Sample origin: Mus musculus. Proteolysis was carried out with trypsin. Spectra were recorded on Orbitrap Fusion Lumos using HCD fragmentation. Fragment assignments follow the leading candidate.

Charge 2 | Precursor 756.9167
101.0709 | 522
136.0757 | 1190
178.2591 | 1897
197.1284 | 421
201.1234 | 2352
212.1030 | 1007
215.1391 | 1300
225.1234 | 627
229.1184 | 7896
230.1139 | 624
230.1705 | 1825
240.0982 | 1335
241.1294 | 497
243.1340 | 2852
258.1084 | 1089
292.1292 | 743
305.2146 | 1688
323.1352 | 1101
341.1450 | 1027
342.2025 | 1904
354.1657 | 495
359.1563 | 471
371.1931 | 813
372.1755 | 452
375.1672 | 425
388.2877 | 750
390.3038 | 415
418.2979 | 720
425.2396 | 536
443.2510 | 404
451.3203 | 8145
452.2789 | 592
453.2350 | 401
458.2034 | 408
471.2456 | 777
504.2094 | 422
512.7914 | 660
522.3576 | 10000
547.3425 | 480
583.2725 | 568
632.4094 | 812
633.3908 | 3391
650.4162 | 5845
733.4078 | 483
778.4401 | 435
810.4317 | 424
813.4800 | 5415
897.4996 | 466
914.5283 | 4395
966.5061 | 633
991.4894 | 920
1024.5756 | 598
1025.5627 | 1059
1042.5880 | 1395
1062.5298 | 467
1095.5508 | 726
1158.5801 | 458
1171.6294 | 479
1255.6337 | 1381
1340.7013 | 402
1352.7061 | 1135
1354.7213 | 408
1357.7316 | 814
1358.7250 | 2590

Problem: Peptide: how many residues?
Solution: It contains 10 residues.

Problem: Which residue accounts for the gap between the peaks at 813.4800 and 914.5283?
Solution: Peak-to-peak difference 101.0483; matches threonine (T), residue mass 101.0477.

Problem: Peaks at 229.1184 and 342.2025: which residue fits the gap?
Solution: Peak-to-peak difference 113.0841; matches leucine or isoleucine (L/I), residue mass 113.0841.

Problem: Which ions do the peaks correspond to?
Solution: Imm-Q (101.0709); Imm-Y (136.0757); a2 (201.1234); int QT-H2O (212.1030); int EL-CO (215.1391); int EL-H2O (225.1234); b2 (229.1184); int QT (230.1139); int EQ-H2O (240.0982); int EL (243.1340); int EQ (258.1084); int YQ (292.1292); whole tag (305.2146); int EQT-H2O (341.1450); b3 (342.2025); int ELE-H2O (354.1657); int EQT (359.1563); int LEQ (371.1931); int ELE (372.1755); a4 (443.2510); y1 (451.3203); b4-H2O (453.2350); b4 (471.2456); y6-H2O++ (512.7914); y2 (522.3576); y3-H2O (632.4094); y3-NH3 (633.3908); y3 (650.4162); y4 (813.4800); y5-NH3 (897.4996); y5 (914.5283); y6-H2O (1024.5756); y6-NH3 (1025.5627); y6 (1042.5880); y7 (1171.6294)

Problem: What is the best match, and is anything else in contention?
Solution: VELEQTYQAK(tmtpro) [firm]

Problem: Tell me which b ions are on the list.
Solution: b2, b3 and b4.